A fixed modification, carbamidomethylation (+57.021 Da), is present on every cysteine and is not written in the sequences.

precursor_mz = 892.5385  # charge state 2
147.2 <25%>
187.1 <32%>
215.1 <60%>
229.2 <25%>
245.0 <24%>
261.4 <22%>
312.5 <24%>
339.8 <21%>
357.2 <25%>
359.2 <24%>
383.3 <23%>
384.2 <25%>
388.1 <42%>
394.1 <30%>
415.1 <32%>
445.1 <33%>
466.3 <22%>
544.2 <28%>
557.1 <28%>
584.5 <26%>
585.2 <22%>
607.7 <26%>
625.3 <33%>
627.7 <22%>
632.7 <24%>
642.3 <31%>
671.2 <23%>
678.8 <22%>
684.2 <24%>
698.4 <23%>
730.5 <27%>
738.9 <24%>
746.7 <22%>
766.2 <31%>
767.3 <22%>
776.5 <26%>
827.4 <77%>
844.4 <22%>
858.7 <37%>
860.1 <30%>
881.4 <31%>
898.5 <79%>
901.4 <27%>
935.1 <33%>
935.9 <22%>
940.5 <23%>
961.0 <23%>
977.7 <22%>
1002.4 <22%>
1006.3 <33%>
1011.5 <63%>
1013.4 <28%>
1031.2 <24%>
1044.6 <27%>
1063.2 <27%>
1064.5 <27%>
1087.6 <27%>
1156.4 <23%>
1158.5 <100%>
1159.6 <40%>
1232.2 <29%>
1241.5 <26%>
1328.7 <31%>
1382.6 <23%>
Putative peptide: TILQGLFLAPSVVAGAVK
How sure: confident, 99%
Could also be: none found
Modifications: none
Formula: C84H142N20O22
Calculated monoisotopic mass: 1783.0608 Da
Error: +0.9 ppm
Share of listed intensity explained: 35%
Bond coverage: 10 of 17
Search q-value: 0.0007
Protein match: Aluminum resistance protein (HMPREF0389_01675, E8RK65)
Residues: 287-304
Protein's organism: Filifactor alocis
Neutral mass: 1783.062 Da
Order not shown by the fragments: T1-I2, L3-Q4, G5-L6, S11-V12, A14-V17
Fragment assignments: y1 (147.2), y5 (445.1), y6 (544.2), y8 (730.5), y9 (827.4), y10 (898.5), y11 (1011.5), y12 (1158.5), y14 (1328.7), b2 (215.1), y4-NH3 (357.2), y7-H2O (625.3), b9-NH3 (940.5), a2 (187.1), y12 iso1 (1159.6)

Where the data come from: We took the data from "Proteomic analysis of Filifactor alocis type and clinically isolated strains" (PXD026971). Sample species: Filifactor alocis. The study compares the whole proteomes of a Filifactor alocis reference strain and nine clinical oral isolates by label-free quantification, in triplicate cultures per strain. Strains carrying the RTX toxin gene ftxA are compared with strains lacking it. The sample: material: cells; medium: fastidious anaerobe agar; time: 3 days; extract: tryptic digest (PreOmics iST). Digestion protease: trypsin. Run on Orbitrap Fusion, fragmented with HCD. Fragment tolerance: 0.5 m/z.